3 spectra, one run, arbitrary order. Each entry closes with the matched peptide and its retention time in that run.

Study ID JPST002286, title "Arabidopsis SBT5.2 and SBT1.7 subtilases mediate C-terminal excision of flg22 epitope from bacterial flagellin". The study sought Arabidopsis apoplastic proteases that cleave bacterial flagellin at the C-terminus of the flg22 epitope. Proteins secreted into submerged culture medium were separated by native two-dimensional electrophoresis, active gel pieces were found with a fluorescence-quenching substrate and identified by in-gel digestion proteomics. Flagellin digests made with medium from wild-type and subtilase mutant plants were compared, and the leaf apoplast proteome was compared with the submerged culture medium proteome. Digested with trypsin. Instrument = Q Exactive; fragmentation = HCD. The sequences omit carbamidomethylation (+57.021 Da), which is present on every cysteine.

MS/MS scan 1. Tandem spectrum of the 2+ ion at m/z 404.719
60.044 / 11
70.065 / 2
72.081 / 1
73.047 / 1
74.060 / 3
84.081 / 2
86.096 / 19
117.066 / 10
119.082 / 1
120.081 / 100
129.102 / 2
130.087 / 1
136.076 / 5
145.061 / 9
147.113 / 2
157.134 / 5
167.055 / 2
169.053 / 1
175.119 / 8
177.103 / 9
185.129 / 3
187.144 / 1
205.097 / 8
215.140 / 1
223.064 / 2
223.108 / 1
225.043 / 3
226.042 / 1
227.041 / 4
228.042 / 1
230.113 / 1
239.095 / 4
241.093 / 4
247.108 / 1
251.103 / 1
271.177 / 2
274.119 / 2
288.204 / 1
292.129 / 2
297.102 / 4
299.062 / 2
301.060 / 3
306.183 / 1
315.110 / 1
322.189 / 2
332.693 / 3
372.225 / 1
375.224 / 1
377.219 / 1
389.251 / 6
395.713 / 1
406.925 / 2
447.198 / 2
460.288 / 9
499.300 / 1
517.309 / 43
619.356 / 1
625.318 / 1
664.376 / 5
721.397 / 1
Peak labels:
- 60.044: a1
- 74.060: imm. T
- 86.096: imm. L/I
- 117.066: a2
- 120.081: imm. F
- 145.061: b2
- 175.119: y1
- 177.103: internal GF-CO
- 187.144: internal TI-CO
- 205.097: internal GF
- 215.140: internal TI
- 230.113: internal GAT
- 271.177: y2-NH3
- 274.119: b3-H2O
- 288.204: y2
- 292.129: b3
- 332.693: y6^2
- 372.225: y3-NH3
- 389.251: y3
- 395.713: parent-H2O^2
- 460.288: y4
- 499.300: y5-H2O
- 517.309: y5
- 664.376: y6
- 721.397: y7
Match: SGFGATIR [very high]
RT (min): 14.6

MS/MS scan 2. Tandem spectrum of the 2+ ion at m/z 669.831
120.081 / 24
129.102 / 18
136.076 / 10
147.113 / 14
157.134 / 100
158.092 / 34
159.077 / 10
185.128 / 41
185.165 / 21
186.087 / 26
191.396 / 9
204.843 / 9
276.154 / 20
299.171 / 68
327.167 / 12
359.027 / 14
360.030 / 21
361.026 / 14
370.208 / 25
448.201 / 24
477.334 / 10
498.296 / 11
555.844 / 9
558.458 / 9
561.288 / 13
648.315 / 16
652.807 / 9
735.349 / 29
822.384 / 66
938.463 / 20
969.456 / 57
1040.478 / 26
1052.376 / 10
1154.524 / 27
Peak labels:
- 120.081: imm. F
- 129.102: y1-H2O
- 147.113: y1
- 157.134: a2
- 158.092: internal NA-CO
- 185.128: b2
- 186.087: internal NA
- 276.154: y2
- 299.171: b3
- 370.208: b4
- 448.201: y4
- 561.288: y5
- 648.315: y6
- 735.349: y7
- 822.384: y8
- 969.456: y9
- 1040.478: y10
- 1154.524: y11
Match: AINAFSSSLGDEK [very high]
RT (min): 20.2

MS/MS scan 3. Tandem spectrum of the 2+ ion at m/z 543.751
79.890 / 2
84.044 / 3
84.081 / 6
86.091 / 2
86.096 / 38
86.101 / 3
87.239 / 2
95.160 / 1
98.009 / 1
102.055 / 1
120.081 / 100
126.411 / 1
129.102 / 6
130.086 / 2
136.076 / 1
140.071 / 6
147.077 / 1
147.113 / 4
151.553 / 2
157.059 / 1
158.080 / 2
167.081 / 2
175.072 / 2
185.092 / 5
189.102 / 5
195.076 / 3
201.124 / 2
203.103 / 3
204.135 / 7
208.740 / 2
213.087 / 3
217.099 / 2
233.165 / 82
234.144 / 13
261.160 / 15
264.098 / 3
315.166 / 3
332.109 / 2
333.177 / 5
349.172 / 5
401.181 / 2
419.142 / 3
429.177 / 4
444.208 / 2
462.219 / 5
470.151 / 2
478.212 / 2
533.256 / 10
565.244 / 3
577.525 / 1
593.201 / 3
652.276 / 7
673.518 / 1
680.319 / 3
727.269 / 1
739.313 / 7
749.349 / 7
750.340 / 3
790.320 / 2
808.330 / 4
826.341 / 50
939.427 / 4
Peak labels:
- 84.044: imm. E-H2O
- 84.081: imm. K-NH3
- 86.096: imm. L/I
- 102.055: imm. E
- 120.081: imm. F
- 129.102: y1-H2O
- 130.086: y1-NH3
- 147.077: internal SS-CO
- 147.113: y1
- 157.059: internal SS-H2O
- 175.072: internal SS
- 201.124: internal LS
- 233.165: a2
- 234.144: y2
- 261.160: b2
- 332.109: internal SED
- 349.172: y3
- 419.142: internal SSED
- 478.212: y4
- 565.244: y5
- 652.276: y6
- 739.313: y7
- 808.330: y8-H2O
- 826.341: y8
- 939.427: y9
Match: FLSSSSEDSK [very high]
RT (min): 10.7